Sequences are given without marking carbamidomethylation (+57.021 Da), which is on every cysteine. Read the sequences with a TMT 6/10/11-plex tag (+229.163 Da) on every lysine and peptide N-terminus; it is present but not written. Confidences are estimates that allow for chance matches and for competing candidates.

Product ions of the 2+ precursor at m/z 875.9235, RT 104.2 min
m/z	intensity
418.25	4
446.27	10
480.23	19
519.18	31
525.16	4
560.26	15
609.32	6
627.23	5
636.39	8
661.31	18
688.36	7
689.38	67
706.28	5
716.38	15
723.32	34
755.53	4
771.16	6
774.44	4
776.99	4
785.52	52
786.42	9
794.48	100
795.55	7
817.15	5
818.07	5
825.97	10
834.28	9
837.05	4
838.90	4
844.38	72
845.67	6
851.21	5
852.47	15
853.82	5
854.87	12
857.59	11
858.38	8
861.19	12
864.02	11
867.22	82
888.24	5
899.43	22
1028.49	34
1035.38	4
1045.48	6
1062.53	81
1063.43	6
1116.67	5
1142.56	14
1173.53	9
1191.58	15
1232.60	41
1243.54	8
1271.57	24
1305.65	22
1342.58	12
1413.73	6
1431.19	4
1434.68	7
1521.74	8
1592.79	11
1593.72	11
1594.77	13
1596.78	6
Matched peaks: 867.22 prec-H2O++, 1062.53 y9, 689.38 b4, 785.52 b12++, 1028.49 b7, 723.32 y6, 1271.57 b9, 899.43 b6, 1305.65 y11, 480.23 y4, 661.31 a4, 1191.58 y10, 852.47 y7, 560.26 b3, 1142.56 b8, 1342.58 b10, 446.27 b2, 834.28 y7-H2O, 1173.53 y10-H2O, 1243.54 a9, 1434.68 y12, 609.32 y5, 1045.48 y9-NH3, 1063.43 y9 M+1, 1413.73 b11, 706.28 y6-NH3, 418.25 a2
Rank 1: SENEPIENEAARY
Certainty: high, 99%
Modified residues: only the fixed ones; Error: -2.7 ppm; Explained intensity: 56%; Bond coverage: 11 of 12; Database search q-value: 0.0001; Taxon: Rattus norvegicus; Precursor neutral mass: 1749.832 Da; Stretches of unproven order: P5-I6

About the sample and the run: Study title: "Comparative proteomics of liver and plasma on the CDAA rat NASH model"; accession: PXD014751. Taxon: Rattus norvegicus. Sample conditions: strain: Han Wistar (RjHan:WI); time: 12 weeks on diet; diet: CDAA and CSAA animals mixed in one TMT plex. The proteins underwent trypsin digestion. Instrument used: Orbitrap Fusion Lumos. Fragmentation used: CID. MS2 resolution: low (0.5 m/z tolerance).